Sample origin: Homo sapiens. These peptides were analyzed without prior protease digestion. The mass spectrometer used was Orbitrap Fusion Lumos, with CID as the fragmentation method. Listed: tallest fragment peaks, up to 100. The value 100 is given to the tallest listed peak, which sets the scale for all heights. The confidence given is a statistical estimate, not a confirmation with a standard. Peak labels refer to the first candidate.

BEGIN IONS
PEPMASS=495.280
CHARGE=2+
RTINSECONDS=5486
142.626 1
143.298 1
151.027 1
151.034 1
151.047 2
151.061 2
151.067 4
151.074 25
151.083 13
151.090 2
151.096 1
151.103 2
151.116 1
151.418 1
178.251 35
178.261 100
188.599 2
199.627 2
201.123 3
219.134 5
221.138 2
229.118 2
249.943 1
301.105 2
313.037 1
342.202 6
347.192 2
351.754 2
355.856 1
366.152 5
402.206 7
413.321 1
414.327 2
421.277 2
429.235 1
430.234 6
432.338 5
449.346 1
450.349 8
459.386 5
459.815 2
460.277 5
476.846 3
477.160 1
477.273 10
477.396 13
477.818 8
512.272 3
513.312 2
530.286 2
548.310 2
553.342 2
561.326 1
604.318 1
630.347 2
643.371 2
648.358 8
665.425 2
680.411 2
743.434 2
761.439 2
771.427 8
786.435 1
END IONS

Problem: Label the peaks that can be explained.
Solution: 219.134: y(2); 347.192: y(3); 460.277: y(4); 561.326: y(5); 648.358: y(6); 761.439: y(7); 229.118: b(2); 342.202: b(3); 429.235: b(4); 530.286: b(5); 643.371: b(6); 771.427: b(7); 630.347: y(6)-H2O; 743.434: y(7)-H2O; 512.272: b(5)-H2O; 201.123: a(2)

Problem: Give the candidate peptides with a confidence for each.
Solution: {"DIISTLQSL": "very high, 99%"}

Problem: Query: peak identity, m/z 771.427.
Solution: At m/z 771.427: b(7), corresponding to the first 7 residues (DIISTLQ), charge 1+.